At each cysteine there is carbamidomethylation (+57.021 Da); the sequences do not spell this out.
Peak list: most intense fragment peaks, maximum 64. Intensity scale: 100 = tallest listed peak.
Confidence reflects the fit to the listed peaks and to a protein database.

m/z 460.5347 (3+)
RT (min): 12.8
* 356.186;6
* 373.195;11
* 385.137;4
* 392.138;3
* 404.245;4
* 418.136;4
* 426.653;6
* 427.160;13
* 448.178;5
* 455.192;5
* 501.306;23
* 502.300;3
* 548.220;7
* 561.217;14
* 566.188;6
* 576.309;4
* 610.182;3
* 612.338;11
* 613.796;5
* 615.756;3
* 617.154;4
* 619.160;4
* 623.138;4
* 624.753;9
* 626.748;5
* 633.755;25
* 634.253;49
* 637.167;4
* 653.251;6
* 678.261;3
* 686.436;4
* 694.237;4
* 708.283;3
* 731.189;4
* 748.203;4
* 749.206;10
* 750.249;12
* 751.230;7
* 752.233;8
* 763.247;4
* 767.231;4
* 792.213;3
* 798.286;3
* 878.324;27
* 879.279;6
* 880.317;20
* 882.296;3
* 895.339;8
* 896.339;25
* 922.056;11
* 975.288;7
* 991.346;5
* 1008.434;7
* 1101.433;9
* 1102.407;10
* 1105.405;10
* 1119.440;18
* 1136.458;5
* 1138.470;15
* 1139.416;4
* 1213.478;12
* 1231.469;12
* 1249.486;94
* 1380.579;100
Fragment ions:
ion	m/z
y3	404.245
y4	501.306
y6	798.286
y7	895.339
y7(2+)	448.178
y8	1008.434
y10(2+)	633.755
b6	750.249
b7	879.279
b9	1105.405
y5-H2O	612.338
y7-NH3	878.324
y9-H2O	1119.440
y10-NH3	1249.486
y10-H2O(2+)	624.753
Best match: IEELPDEPEKK plus an iron(III) ion in place of three protons (+52.911 Da), site not determined [90%]
Protein's organism: Periconia digitata
Measured neutral mass: 1378.582 Da

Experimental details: Source species: Periconia digitata. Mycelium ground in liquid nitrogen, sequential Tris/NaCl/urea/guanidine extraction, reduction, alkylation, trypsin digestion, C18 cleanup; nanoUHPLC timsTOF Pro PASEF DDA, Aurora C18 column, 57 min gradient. Sample conditions: strain: Y3 (CNCM I-4278); material: mycelium. Proteins were proteolysed with trypsin. The peptides were measured on timsTOF Pro.